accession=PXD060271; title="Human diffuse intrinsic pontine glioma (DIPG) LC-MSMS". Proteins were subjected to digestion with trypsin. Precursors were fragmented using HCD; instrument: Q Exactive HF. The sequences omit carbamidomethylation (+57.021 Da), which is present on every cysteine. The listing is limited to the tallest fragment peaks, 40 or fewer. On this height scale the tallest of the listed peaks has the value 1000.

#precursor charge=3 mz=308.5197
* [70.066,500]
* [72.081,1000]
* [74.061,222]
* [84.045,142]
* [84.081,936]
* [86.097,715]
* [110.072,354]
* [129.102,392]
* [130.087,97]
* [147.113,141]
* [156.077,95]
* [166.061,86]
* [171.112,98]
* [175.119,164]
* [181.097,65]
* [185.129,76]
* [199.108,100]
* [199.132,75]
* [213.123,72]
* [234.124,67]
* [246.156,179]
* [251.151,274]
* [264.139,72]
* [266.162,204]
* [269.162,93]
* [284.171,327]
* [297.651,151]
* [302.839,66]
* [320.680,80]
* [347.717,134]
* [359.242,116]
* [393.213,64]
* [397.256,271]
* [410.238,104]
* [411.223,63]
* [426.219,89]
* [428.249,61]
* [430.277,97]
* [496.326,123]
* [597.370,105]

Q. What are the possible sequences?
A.
1. HKVEALAR | 0.90

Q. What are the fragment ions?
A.
| m/z | ion |
|---|---|
| 175.119 | y1 |
| 246.156 | y2 |
| 359.242 | y3 |
| 430.277 | y4 |
| 266.162 | b2 |
| 428.249 | int. KVEA |
| 72.081 | Imm-V |
| 84.045 | Imm-E-H2O |
| 84.081 | Imm-K-NH3 |
| 86.097 | Imm-L/I |
| 110.072 | Imm-H |

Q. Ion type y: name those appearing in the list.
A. y1, y2, y3 and y4.

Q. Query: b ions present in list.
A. b2.

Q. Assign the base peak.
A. The ion observed at m/z 72.081 is Imm-V. It represents the immonium ion of valine.